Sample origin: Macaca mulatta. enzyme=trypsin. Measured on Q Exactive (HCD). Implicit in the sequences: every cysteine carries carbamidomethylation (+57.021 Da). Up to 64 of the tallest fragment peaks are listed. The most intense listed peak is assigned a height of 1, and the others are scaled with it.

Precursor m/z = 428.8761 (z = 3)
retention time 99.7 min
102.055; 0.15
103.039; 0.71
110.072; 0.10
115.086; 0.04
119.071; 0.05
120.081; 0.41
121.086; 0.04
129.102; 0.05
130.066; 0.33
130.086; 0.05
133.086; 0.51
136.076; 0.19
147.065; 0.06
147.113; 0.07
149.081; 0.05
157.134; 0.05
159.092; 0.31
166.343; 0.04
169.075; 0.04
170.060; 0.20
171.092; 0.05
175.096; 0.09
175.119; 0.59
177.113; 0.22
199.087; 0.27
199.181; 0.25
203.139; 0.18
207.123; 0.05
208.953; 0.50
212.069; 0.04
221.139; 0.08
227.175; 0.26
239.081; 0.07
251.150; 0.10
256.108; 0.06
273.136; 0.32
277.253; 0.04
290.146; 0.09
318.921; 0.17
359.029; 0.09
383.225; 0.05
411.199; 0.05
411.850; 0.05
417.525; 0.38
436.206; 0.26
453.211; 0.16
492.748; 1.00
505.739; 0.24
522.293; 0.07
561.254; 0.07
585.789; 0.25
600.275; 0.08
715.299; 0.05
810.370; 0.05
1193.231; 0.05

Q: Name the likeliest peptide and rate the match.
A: NWIRDFYDR
Reliability: 99%

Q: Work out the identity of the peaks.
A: 120.081 -> immonium F, 121.086 -> immonium F iso1, 136.076 -> immonium Y, 159.092 -> immonium W, 175.119 -> y1, 273.136 -> a2, 290.146 -> y2, 436.206 -> y6 2+, 453.211 -> y3, 492.748 -> y7 2+, 585.789 -> y8 2+, 600.275 -> y4, 715.299 -> y5

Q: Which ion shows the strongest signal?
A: m/z 492.748 is labelled y7 2+, which refers to the last 7 residues (IRDFYDR), charge 2+.